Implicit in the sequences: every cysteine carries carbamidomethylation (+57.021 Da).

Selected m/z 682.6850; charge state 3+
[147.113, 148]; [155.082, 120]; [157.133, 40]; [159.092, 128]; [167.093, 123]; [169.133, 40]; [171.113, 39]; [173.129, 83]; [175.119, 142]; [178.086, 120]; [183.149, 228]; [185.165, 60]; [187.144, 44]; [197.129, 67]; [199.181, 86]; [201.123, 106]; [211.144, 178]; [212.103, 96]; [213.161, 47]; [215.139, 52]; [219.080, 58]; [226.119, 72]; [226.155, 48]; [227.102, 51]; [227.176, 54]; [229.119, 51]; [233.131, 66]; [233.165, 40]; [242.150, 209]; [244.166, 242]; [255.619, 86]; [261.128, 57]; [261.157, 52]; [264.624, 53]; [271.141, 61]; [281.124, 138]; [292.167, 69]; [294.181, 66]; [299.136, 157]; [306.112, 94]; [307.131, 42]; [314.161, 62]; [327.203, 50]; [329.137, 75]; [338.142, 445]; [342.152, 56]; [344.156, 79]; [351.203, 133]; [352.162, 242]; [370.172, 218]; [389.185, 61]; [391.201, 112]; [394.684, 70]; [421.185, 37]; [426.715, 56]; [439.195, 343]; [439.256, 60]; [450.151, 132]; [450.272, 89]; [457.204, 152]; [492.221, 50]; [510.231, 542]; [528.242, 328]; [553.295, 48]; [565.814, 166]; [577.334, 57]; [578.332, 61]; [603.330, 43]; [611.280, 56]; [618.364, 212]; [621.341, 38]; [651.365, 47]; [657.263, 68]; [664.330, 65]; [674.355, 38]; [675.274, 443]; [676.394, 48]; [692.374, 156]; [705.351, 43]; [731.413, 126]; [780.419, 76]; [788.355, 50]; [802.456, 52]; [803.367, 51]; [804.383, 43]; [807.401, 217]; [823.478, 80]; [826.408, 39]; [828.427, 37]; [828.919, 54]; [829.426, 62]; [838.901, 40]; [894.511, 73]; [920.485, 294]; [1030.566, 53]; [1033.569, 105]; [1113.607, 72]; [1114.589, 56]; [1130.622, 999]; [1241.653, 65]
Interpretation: [Delta:H(2)C(2)]-AGGSASAM[Oxidation]LQPLLDNQVGFK 85%
Monoisotopic mass: 2045.0252 Da; Precursor mass error: +3.9 ppm; Explained intensity: 61%; Bonds covered: 18 of 19; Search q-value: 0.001; Protein: Proteasome subunit beta type-1 (PSMB1, P20618); Residues: 165-184; Protein's organism: Homo sapiens; Neutral mass: 2045.033 Da; Residues whose order the peaks leave open: A1-G2
Identified fragments:
147.113  y1
155.082  b2
183.149  int PL-28
199.181  int LL-28
201.123  int LD-28
211.144  int PL
212.103  b3
219.080  int AM[Oxidation]
226.119  int QP
227.176  int LL
229.119  int LD
233.131  int M[Oxidation]L-28
242.150  int LQ
261.128  int M[Oxidation]L
271.141  a4
281.124  b4-18
294.181  y2
299.136  b4
306.112  int SAM[Oxidation]
351.203  y3
352.162  b5-18
370.172  b5
389.185  int M[Oxidation]LQ
439.195  b6-18
439.256  int PLLD
450.272  y4
457.204  b6
510.231  b7-18
528.242  b7
553.295  int PLLDN
565.814  y10(2+)
578.332  y5
611.280  b8-64
657.263  b8-18
675.274  b8
692.374  y6
788.355  b9
807.401  y7
920.485  y8
1033.569  y9
1130.622  y10
1241.653  y11-17

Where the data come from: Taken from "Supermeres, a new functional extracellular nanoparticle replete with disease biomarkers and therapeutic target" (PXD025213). This one is from Homo sapiens. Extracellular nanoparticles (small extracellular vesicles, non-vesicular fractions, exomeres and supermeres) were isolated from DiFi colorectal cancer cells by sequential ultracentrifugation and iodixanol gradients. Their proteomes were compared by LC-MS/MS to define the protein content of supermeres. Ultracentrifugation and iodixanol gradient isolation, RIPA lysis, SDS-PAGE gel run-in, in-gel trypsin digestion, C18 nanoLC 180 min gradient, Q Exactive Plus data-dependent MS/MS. The peptides result from digestion with trypsin. Fragmentation by HCD; spectra measured on Q Exactive Plus.